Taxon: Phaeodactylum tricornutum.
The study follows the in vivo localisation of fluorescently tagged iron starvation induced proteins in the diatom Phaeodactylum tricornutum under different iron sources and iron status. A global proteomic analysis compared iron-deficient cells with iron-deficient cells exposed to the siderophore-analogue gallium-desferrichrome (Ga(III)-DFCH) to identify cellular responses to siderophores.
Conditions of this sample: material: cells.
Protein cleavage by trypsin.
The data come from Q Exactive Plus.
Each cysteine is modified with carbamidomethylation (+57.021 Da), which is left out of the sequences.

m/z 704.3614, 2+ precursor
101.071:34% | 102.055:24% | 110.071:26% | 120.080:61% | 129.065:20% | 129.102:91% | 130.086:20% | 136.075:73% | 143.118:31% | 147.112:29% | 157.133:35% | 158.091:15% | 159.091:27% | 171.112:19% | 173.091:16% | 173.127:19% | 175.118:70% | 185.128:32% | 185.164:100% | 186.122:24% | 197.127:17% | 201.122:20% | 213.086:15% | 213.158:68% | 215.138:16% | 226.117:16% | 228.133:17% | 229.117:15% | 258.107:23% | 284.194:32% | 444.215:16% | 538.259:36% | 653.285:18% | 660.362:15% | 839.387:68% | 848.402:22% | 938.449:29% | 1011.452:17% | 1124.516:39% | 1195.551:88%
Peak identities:
- y1 +R, 175.118
- y4 +SFE, 538.259
- y5 +D, 653.285
- y7 +SV, 839.387
- y8 +V, 938.449
- y10 +GE, 1124.516
- y11 +A, 1195.551
- b2 +IV, 213.158
- b3 +A, 284.194
- y1-NH3, 158.091
- a2, 185.164
- internal AG-CO, 101.071
- internal AG, 129.065
- internal VA-CO, 143.118
- internal VA, 171.112
- internal EV-CO, 201.122
- internal VAG, 228.133
- internal EV, 229.117
- internal AGE, 258.107
- imm(E), 102.055
- imm(F), 120.080
Potential peptides: {"IVAGEVSVDSFER": "very high, 99%"}
Chemical formula: C61H98N16O22
Calculated mass: 1406.7042 Da
Precursor error: +2.9 ppm
Share of listed intensity explained: 61%
Backbone bonds with an ion: 7 of 12
Source protein: Ribosomal protein (PTTT1_LOCUS50296, A0A8J9TYM9)
Residues: 66-78
Taxon: Phaeodactylum tricornutum
Precursor neutral mass: 1406.708 Da
Residues whose order the peaks leave open: I1-V2, G4-E5, S7-V8, S10-E12